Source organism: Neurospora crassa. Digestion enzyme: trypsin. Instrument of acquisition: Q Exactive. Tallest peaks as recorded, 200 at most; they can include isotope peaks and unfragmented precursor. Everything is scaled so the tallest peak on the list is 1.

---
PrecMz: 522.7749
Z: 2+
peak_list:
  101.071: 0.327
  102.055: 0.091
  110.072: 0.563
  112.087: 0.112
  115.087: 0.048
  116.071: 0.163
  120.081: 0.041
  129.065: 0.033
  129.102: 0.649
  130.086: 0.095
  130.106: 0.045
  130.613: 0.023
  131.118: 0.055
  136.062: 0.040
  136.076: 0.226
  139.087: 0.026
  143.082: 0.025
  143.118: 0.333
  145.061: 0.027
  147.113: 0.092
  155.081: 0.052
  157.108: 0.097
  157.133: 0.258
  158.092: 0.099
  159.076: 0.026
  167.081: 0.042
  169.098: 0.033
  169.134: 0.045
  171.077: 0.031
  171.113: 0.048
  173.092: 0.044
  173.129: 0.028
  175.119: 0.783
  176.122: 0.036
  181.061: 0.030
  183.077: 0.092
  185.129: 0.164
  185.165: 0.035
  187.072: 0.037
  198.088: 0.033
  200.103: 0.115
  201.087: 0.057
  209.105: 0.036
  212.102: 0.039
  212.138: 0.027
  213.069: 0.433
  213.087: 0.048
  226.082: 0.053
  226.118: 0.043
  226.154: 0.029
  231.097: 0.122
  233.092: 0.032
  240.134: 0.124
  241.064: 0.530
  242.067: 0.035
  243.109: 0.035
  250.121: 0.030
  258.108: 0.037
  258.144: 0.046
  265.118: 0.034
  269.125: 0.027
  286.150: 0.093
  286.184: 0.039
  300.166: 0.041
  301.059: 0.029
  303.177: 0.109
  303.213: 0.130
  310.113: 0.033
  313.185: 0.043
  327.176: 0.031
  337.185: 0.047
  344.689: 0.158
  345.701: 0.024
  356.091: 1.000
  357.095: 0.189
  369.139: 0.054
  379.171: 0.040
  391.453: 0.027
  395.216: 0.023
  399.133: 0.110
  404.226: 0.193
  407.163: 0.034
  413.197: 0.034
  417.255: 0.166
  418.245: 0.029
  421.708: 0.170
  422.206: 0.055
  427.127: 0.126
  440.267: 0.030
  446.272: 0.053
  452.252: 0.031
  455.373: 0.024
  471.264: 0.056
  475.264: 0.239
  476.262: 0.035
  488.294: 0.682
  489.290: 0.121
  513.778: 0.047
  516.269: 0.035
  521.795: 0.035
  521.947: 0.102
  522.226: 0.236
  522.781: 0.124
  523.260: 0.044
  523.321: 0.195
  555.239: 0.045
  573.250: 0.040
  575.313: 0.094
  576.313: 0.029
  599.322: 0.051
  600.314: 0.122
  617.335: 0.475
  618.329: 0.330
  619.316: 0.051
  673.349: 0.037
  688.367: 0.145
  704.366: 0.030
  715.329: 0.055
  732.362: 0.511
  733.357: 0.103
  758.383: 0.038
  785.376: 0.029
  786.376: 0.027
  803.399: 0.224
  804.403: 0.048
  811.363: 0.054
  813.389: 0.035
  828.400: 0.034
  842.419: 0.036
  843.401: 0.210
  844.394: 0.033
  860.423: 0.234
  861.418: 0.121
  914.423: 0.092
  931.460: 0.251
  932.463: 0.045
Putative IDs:
- IAQNE[Methyl]ATQR, probable, 90%
Chemical formula: C42H73N15O16; Precursor mass error: -0.7 ppm; Explained intensity: 30%; Cleavages seen: 8 of 8; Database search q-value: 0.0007; Protein match: Zuotin (NCU03009, Q1K934); Organism: Neurospora crassa; Measured neutral mass: 1043.535 Da
Peak assignments: y1 175.12, y6 732.36, y5 618.33, Imm-Q 101.07, a2 157.13, y8 931.46, y4 475.26, y7 860.42, y7-NH3 843.40, y3 404.23, y7-H2O(2+) 421.71, b2 185.13, y5-H2O 600.31, Imm-R-NH3 112.09, y2 303.18, y1-NH3 158.09, y1-H2O 157.11, y2-NH3 286.15, y8-NH3 914.42, y6-NH3 715.33, y7-H2O(2+) 13C 422.21, precursor-H2O(2+) 513.78, y8 13C 932.46, b3 313.19, y7-H2O 842.42, y1 13C 176.12